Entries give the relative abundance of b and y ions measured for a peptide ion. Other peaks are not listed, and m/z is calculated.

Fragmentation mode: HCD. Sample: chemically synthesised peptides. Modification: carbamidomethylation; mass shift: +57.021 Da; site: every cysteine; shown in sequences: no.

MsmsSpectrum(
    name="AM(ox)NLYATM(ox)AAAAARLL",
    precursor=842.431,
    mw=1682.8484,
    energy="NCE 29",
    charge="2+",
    mz=[219.0798,245.1860,333.1227,401.2871,446.2068,472.3242,502.7815,543.3613,609.2701,614.3984,619.8317,680.3073,685.4355,720.3421,756.4727,776.8842,781.3549,903.5081,928.3903,999.4274,1004.5557,1070.4645,1075.5929,1141.5016,1238.6561,1351.7402,1465.7832],
    intensity=[0.60,0.01,1.00,0.20,0.60,0.24,0.01,0.31,0.14,0.35,0.02,0.07,0.26,0.02,0.30,0.02,0.02,0.21,0.02,0.02,0.50,0.03,0.73,0.02,0.73,0.09,0.14],
    assignment=["b2","y2","b3","y3","b4","y4","y10^2","y5","b5","y6","y12^2","b6","y7","b14^2","y8","b15^2","b7","y9","b8","b9","y10","b10","y11","b11","y12","y13","y14"]
)

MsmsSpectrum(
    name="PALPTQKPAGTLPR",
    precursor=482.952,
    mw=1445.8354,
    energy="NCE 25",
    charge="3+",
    mz=[169.0972,272.1717,282.1812,356.2110,420.2585,480.2816,484.2878,534.8116,543.3250,583.3380,608.3402,614.3621,639.8801,675.3986,711.4148,736.4352,839.5098],
    intensity=[0.39,0.01,0.23,0.18,0.03,0.01,0.02,0.05,0.06,1.00,0.06,0.04,0.31,0.16,0.43,0.03,0.03],
    assignment=["b2","y2","b3","y7^2","y8^2","b5","y9^2","y10^2","y5","y11^2","b6","y6","y12^2","y13^2","y7","b7","y8"]
)

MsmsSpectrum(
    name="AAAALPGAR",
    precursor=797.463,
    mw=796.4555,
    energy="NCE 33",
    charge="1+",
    mz=[175.1190,214.1186,285.1557,398.2398,400.2303,495.2926,513.3143,584.3515],
    intensity=[0.58,0.35,1.00,0.20,0.80,0.08,0.12,0.10],
    assignment=["y1","b3","b4","b5","y4","b6","y5","y6"]
)

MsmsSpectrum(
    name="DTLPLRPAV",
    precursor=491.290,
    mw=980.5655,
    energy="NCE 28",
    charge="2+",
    mz=[118.0863,217.0819,286.1761,326.7107,330.1660,383.2527,442.2773,555.3613,652.4141,696.4039,765.4981],
    intensity=[0.01,0.21,0.03,0.60,0.03,0.15,0.03,0.05,1.00,0.02,0.07],
    assignment=["y1","b2","y3","y6^2","b3","y7^2","y4","y5","y6","b6","y7"]
)

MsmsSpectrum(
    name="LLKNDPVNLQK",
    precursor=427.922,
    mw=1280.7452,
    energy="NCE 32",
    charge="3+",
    mz=[147.1128,227.1754,275.1714,292.6738,341.2001,349.7134,355.2704,388.2554,469.3133,502.2984,504.2979,528.2958,584.3402,584.8379,601.3668,681.3930,698.4196,780.4614,813.4465,894.5043,927.4894],
    intensity=[0.27,0.10,0.31,0.17,0.17,0.07,0.02,0.20,0.07,1.00,0.02,0.14,0.58,0.04,0.10,0.28,0.26,0.03,0.05,0.03,0.14],
    assignment=["y1","b2","y2","b5^2","b6^2","y6^2","b3","y3","b4","y4","b9^2","y9^2","b5","y10^2","y5","b6","y6","b7","y7","b8","y8"]
)

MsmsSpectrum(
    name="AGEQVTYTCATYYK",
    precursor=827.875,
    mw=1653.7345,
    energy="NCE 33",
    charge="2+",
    mz=[129.0659,147.1128,258.1085,310.1761,386.1670,473.2395,485.2354,574.2871,586.2831,645.3243,749.3464,805.3549,906.4026,1069.4659,1170.5135,1269.5820,1397.6406],
    intensity=[0.25,0.15,0.73,0.30,0.51,0.30,0.15,0.28,0.05,0.16,0.02,0.26,0.47,0.42,1.00,0.31,0.09],
    assignment=["b2","y1","b3","y2","b4","y3","b5","y4","b6","y5","b7","y6","y7","y8","y9","y10","y11"]
)

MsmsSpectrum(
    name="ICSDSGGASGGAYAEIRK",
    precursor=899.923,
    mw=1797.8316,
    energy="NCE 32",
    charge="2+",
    mz=[147.1128,274.1220,303.2139,361.1540,416.2980,476.1810,545.3406,616.3777,662.3362,719.8497,763.3657,779.4410,843.3810,850.4781,907.4996,964.5211,1051.5531,1122.5902,1179.6117,1236.6332,1323.6652,1438.6921,1525.7241],
    intensity=[0.09,0.47,0.10,0.08,0.29,0.11,0.15,0.25,0.21,0.11,0.26,0.28,0.54,0.16,0.21,0.58,1.00,0.36,0.40,0.64,0.56,0.33,0.91],
    assignment=["y1","b2","y2","b3","y3","b4","y4","y5","y14^2","y15^2","y16^2","y6","y17^2","y7","y8","y9","y10","y11","y12","y13","y14","y15","y16"]
)

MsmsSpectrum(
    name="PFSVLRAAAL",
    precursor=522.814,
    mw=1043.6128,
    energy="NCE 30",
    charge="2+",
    mz=[132.1019,203.1390,245.1284,332.1605,350.7107,386.2292,421.7478,431.2289,457.2664,501.3144,614.3984,700.4141,713.4669,771.4512,800.4988,842.4883,913.5254,947.5673],
    intensity=[0.07,0.07,0.27,0.10,0.02,0.03,0.09,0.02,0.08,0.07,0.17,0.02,0.13,0.01,1.00,0.07,0.07,0.44],
    assignment=["y1","y2","b2","b3","b6^2","b7^2","b8^2","b4","b9^2","y5","y6","b6","y7","b7","y8","b8","b9","y9"]
)